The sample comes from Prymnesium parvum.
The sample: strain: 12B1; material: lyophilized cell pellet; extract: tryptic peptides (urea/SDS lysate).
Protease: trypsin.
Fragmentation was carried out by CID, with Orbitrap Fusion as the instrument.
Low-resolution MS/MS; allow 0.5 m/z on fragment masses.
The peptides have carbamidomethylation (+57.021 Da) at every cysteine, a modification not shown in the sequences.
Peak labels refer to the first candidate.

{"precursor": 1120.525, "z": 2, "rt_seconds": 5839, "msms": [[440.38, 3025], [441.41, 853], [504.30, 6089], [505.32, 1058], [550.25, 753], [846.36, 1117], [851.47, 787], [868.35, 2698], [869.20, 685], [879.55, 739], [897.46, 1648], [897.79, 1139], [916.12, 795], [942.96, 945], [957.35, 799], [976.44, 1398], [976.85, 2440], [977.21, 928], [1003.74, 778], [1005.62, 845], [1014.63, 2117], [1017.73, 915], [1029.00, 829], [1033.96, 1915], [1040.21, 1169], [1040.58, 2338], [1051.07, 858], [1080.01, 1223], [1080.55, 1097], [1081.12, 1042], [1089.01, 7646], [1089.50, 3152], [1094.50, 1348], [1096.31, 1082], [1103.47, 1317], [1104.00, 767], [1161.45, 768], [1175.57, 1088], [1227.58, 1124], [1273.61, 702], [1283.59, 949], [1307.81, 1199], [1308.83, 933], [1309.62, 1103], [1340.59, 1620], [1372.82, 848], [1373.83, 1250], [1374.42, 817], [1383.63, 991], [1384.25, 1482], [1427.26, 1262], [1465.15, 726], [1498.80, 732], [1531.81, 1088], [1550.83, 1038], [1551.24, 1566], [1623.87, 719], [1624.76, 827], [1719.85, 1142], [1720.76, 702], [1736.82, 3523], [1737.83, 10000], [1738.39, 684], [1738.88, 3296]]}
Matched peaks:
- 504.30: y4
- 1372.82: y11
- 1624.76: y13 +DH
- 868.35: b8
- 1094.50: b10 +PE
- 1623.87: b14
- 1736.82: b15 +I
- 851.47: b8-NH3
- 1719.85: b15-NH3
- 505.32: y4 isotope
- 869.20: b8 isotope
- 1720.76: b15-NH3 isotope
Best match: NLTDDGDHPEWETIIPIM[+15.9949]K
How sure: 90%
Other candidates: n/a
PTMs: oxidation on M18
Molecular formula: C98H150N24O34S
Theoretical neutral mass: 2239.0467 Da
Cleavages seen: 5 of 18